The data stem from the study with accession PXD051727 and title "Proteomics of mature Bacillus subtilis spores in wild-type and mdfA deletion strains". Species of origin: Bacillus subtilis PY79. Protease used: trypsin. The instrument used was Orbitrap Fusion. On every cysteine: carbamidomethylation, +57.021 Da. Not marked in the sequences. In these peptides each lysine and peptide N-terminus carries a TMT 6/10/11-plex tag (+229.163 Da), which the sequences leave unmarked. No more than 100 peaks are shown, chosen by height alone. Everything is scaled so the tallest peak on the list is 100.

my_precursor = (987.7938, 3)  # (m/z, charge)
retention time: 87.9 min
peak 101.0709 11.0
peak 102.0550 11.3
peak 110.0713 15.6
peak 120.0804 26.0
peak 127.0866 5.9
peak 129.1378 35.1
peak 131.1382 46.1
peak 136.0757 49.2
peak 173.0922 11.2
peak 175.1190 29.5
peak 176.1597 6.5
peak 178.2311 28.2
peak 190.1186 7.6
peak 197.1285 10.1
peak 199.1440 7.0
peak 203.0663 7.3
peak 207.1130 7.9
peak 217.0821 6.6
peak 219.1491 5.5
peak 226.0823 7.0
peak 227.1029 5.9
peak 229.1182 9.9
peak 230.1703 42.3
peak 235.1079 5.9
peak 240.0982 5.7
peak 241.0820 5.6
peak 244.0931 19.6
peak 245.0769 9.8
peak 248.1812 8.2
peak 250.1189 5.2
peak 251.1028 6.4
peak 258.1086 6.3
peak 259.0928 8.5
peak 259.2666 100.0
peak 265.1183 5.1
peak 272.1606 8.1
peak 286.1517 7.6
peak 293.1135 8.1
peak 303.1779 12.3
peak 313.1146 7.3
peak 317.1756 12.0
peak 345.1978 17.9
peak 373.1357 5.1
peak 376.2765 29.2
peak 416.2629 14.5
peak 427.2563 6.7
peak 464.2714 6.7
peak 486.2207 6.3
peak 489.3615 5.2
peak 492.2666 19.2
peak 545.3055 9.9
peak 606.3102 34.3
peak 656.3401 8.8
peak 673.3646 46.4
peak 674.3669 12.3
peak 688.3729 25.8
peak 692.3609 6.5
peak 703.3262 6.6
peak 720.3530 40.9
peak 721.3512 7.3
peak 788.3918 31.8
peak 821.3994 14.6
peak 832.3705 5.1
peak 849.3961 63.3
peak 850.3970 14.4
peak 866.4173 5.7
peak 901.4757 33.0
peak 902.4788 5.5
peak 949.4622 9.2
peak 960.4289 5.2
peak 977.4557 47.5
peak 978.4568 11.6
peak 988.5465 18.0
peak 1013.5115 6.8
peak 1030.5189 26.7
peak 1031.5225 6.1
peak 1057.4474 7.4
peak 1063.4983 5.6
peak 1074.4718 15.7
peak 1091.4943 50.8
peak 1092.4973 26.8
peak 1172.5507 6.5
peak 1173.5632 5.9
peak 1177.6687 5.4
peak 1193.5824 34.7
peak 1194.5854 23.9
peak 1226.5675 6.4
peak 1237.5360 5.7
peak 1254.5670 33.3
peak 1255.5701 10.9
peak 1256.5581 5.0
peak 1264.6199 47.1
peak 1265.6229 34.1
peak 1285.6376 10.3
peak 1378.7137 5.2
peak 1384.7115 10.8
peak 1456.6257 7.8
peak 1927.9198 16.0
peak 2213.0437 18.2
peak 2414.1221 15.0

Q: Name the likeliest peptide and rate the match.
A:
* DFNNEQNYSDQIAYEIDQEIQR, probability 0.99

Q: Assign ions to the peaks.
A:
ion	m/z
imm. Q	101.0709
imm. E	102.0550
imm. F	120.0804
reporter ion	129.1378
reporter ion	131.1382
imm. Y	136.0757
y1	175.1190
int SD	203.0663
int AY-CO	207.1130
int NE-H2O	226.0823
int ID	229.1182
whole tag	230.1703
int AY	235.1079
int EQ-H2O	240.0982
int NE	244.0931
int YS	251.1028
int EQ	258.1086
int YE-CO	265.1183
y2-NH3	286.1517
int YE	293.1135
y2	303.1779
b1	345.1978
int DQE	373.1357
y3	416.2629
a2	464.2714
int EIDQ	486.2207
b2	492.2666
y4	545.3055
b3	606.3102
y5-NH3	656.3401
y5	673.3646
y5 13C	674.3669
a4	692.3609
b4-NH3	703.3262
b4	720.3530
b4 13C	721.3512
y6	788.3918
a5	821.3994
b5-NH3	832.3705
b5	849.3961
b5 13C	850.3970
y7	901.4757
y7 13C	902.4788
a6	949.4622
b6-NH3	960.4289
b6	977.4557
b6 13C	978.4568
y8	1030.5189
y8 13C	1031.5225
a7	1063.4983
b7-NH3	1074.4718
b7	1091.4943
b7 13C	1092.4973
y9	1193.5824
y9 13C	1194.5854
y20-H2O²⁺	1226.5675
b8-NH3	1237.5360
b8	1254.5670
b8 13C	1255.5701
y10	1264.6199
y10 13C	1265.6229
b10	1456.6257